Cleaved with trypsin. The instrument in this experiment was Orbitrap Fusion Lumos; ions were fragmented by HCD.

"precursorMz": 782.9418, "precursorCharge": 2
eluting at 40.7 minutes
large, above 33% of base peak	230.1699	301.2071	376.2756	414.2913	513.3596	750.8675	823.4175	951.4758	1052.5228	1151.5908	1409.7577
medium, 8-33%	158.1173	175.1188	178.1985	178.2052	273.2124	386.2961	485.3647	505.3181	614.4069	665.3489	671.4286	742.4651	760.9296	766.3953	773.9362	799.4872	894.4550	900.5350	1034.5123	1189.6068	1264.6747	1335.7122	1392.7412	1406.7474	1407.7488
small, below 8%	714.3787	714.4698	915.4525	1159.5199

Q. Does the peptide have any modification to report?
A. Yes. Modification(s): a TMT 6/10/11-plex tag on the N-terminus, carbamidomethylation on C9 and a TMT 6/10/11-plex tag on K11.

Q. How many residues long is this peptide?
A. Peptide length = 11 residues.

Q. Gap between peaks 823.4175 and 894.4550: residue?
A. It works out to 71.0375, which fits alanine (A) (residue mass 71.0371).

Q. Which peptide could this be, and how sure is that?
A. (+229.16)-ALVTGAGTC(+57.02)EK(+229.16) (99%)

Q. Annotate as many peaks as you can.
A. 230.1699 intact tag; 273.2124 a1+; 301.2071 b1+; 376.2756 y1+; 386.2961 a2+; 414.2913 b2+; 485.3647 a3+; 505.3181 y2+; 513.3596 b3+; 614.4069 b4+; 665.3489 y3+; 671.4286 b5+; 714.4698 a6+; 742.4651 b6+; 766.3953 y4+; 773.9362 p-H2O++; 799.4872 b7+; 823.4175 y5+; 894.4550 y6+; 900.5350 b8+; 951.4758 y7+; 1034.5123 y8-H2O+; 1052.5228 y8+; 1151.5908 y9+; 1189.6068 b10+; 1264.6747 y10+

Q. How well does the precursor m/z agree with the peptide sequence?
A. We calculate m/z 782.9421, so the error is -0.4 ppm.

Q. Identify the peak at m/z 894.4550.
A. Assignment for m/z 894.4550: y6+, i.e. the last 6 residues (AGTCEK), charge 1+.

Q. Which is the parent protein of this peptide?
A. Insulin-like growth factor-binding protein 2 (Igfbp2, P47877), residues 107 to 117.